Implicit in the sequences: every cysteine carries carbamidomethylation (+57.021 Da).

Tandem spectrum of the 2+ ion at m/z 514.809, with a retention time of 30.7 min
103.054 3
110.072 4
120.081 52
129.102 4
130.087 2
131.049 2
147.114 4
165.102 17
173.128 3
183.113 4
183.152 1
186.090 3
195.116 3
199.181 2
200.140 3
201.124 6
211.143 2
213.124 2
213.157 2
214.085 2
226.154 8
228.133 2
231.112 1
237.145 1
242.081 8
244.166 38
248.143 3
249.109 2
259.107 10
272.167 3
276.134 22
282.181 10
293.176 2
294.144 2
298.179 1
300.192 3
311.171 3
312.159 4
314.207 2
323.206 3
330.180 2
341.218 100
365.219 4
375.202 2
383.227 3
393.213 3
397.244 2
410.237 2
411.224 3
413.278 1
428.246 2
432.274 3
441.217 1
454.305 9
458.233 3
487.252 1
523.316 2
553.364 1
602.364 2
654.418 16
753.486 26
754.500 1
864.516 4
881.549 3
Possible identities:
- FQVTVLPPK (prob. 99%)
Elemental formula: C50H81N11O12; Calculated monoisotopic mass: 1027.6066 Da; Intensity explained: 77%; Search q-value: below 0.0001; Source protein: Izumo sperm-oocyte fusion 1 (IZUMO1, G1TVX5); Taxon: Oryctolagus cuniculus
What each peak is: imm F = 120.081; y(1)-H2O = 129.102; y(1)-NH3 = 130.087; y(1) = 147.114; int VT-CO = 173.128; int VT-H2O = 183.113; int QV-CO = 200.140; int VT = 201.124; int LP = 211.143; y(2)-H2O = 226.154; int QV = 228.133; y(2) = 244.166; a(2) = 248.143; b(2)-NH3 = 259.107; b(2) = 276.134; int VTV-H2O = 282.181; int VTV = 300.192; int TVL = 314.207; y(3)-H2O = 323.206; y(3) = 341.218; b(3) = 375.202; int VTVL = 413.278; y(8)-H2O^2 = 432.274; y(4) = 454.305; y(6) = 654.418; y(7) = 753.486; y(8)-NH3 = 864.516; y(8) = 881.549

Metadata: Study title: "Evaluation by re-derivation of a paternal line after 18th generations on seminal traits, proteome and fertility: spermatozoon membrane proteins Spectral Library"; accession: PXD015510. The origin of the sample is Oryctolagus cuniculus cuniculus. Conditions of this sample: strain: paternal line R; material: spermatozoa. Digestion: trypsin. Measurements were performed with TripleTOF 5600 as the instrument.